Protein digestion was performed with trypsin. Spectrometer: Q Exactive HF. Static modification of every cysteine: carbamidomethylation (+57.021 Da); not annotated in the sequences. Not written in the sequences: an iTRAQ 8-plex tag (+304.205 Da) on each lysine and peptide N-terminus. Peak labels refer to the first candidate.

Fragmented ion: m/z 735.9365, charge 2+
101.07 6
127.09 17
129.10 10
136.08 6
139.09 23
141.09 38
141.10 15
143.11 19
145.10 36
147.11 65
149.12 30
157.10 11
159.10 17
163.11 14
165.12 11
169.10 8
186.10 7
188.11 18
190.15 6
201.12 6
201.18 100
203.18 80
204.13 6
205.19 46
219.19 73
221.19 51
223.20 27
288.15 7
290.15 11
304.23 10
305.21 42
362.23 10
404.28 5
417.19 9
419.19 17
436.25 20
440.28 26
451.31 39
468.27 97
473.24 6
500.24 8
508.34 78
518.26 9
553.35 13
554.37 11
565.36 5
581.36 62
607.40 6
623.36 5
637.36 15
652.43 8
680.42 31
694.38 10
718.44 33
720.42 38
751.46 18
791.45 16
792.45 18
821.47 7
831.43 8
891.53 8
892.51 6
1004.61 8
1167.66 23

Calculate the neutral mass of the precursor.
The neutral mass is 1469.858 Da, from (m/z − 1.00728) × 2.

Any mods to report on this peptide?
No, none.

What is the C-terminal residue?
Lysine, symbol K.

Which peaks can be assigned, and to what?
y(1)+ +K (451.31); y(2)+ +G (508.34); y(3)+ +D (623.36); y(4)+ +P (720.42); y(5)+ +A (791.45); b(1)+ +Y (468.27); b(2)+ +L (581.36); b(3)+ +V (680.42); b(4)+ +A (751.46); a(1)+ (440.28); a(3)+ (652.43); immonium Y (136.08); tag ion (305.21)

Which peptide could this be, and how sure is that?
YLVAPDGK
Chance of being right: 99%